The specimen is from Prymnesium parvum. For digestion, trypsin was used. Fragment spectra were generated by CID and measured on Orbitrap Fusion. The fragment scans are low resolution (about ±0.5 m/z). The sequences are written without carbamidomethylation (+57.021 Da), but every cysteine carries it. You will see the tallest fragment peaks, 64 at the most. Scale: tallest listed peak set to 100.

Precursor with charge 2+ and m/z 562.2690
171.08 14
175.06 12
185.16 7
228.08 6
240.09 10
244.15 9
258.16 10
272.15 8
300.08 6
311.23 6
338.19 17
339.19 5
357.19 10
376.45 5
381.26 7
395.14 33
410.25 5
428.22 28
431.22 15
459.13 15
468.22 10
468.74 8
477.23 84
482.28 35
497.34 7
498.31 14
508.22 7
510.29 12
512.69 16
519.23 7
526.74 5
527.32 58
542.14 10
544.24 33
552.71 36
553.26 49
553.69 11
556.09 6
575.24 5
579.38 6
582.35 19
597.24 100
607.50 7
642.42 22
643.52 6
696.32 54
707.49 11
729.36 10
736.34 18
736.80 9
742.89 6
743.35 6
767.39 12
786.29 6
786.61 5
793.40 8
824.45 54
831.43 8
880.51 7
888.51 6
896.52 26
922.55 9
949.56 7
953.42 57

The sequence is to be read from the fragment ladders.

The precursor ion (m/z 562.2690, charge 2+) has a neutral mass of 1122.523 Da.

Beginning at water plus a proton (19.018), read the y ions from the C-terminus:
y1 175.06: +156.04 = R
y2 338.19: +163.13 = Y
y3 395.14: +56.95 = G
y4 482.28: +87.14 = S
y5 597.24: +114.96 = D
y6 696.32: +99.08 = V
y7 824.45: +128.13 = K/Q
y8 953.42: +128.97 = E
Beyond the last y ion, up to the whole peptide (MH+): 170.11 = tentatively A + V, or G + L/I, order unknown

b ladder from the N-terminus, baseline proton = 1.007:
b2 171.08: +170.07 = tentatively A + V, or G + L/I, order unknown
b3 300.08: +129.00 = E
b4 428.22: +128.14 = K/Q
b5 527.32: +99.10 = V
b6 642.42: +115.10 = D
b7 729.36: +86.94 = S
b8 786.29: +56.93 = G
b9 949.56: +163.27 = Y
Spacing between the final b ion and MH+ minus water: 155.96 = R

From these steps alone: {170.07}E(K/Q)VDSGYR.

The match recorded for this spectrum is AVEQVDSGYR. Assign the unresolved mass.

Gap 170.07 -> AV (170.106)
The whole peptide comes to 1122.531 Da, against 1122.523 measured.

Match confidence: 0.99
Peak assignments: 171.08 is b2 | 175.06 is y1 | 272.15 is a3 | 300.08 is b3 | 338.19 is y2 | 395.14 is y3 | 410.25 is b4-18 | 428.22 is b4 | 468.22 is y8-18^2 | 477.23 is y8^2 | 482.28 is y4 | 510.29 is b5-17 | 526.74 is y9^2 | 527.32 is b5 | 553.26 is parent-18^2 | 579.38 is y5-18 | 597.24 is y5 | 642.42 is b6 | 643.52 is b6 13C | 696.32 is y6 | 729.36 is b7 | 786.29 is b8 | 824.45 is y7 | 949.56 is b9 | 953.42 is y8